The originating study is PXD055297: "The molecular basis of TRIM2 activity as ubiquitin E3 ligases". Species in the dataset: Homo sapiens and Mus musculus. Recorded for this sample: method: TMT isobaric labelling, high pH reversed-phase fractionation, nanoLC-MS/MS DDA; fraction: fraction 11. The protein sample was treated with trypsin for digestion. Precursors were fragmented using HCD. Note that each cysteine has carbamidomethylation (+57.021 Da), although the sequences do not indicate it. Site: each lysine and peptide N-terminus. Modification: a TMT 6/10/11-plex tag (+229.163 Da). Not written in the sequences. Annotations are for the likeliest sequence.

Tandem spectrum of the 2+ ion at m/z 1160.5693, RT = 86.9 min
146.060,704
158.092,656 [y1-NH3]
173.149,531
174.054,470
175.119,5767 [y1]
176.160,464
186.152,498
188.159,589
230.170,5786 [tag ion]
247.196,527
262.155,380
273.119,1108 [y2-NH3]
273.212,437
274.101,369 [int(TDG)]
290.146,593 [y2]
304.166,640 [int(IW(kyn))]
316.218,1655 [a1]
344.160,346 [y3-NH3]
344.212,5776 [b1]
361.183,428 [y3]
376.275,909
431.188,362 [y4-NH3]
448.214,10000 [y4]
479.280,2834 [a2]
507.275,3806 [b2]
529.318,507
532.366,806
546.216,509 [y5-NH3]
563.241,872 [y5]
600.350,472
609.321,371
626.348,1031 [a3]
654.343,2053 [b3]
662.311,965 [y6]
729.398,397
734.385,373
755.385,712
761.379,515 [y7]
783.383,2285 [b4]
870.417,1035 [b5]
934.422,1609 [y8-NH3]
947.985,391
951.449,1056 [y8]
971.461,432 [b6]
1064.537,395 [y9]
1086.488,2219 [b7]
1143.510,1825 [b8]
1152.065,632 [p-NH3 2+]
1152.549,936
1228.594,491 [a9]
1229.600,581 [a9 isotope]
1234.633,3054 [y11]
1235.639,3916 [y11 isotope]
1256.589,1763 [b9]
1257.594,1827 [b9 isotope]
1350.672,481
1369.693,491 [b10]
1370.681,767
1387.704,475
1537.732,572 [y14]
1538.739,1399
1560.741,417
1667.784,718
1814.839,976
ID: NYFESTDGLIW(kyn)VVDSADR
ID confidence: 90%
PTMs: oxidation to kynurenine on W11; Formula: C100[13C]4H155N24[15N]O35; Precursor mass error: +0.8 ppm; Cleavages seen: 17 of 17; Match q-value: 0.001; Observed mass: 2319.124 Da; Residues whose order the peaks leave open: none